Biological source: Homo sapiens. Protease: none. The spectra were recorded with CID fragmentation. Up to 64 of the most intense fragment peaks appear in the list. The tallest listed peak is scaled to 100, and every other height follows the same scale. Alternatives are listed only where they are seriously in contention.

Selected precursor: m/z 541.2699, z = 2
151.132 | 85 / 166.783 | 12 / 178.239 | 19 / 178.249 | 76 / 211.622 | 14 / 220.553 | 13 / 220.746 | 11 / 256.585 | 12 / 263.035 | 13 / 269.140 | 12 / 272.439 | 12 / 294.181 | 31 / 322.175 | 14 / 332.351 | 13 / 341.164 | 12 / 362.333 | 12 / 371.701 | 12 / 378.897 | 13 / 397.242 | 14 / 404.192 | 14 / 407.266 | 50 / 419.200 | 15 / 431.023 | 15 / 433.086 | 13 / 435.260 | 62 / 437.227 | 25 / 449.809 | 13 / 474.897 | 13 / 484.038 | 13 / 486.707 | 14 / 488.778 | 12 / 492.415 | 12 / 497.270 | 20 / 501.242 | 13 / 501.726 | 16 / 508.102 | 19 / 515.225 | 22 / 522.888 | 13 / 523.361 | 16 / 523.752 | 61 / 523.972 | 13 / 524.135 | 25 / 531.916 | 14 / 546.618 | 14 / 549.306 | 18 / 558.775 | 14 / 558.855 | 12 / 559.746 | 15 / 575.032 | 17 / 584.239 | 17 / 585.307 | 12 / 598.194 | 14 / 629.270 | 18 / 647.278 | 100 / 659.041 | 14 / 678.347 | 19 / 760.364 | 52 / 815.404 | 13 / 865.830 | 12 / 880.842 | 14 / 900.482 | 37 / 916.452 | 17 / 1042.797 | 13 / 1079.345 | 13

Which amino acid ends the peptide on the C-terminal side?
The residue is phenylalanine (F).

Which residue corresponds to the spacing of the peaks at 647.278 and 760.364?
That is a gap of 113.086, so it matches leucine or isoleucine (L/I) (residue mass 113.084).

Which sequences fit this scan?
[-17.0265]-QPILNEHTF 99%

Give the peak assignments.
{"404.192": "y3", "647.278": "y5", "760.364": "y6", "437.227": "y7^2", "322.175": "b3", "435.260": "b4", "549.306": "b5", "678.347": "b6", "815.404": "b7", "916.452": "b8", "515.225": "y4-18", "629.270": "y5-18", "294.181": "a3", "407.266": "a4"}

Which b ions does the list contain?
b3, b4, b5, b6, b7 and b8.

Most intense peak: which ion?
That's y5 at m/z 647.278, in other words the last 5 residues (NEHTF), charge 1+.

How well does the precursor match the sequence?
Calculation gives m/z 541.2693, hence an error of +1.1 ppm.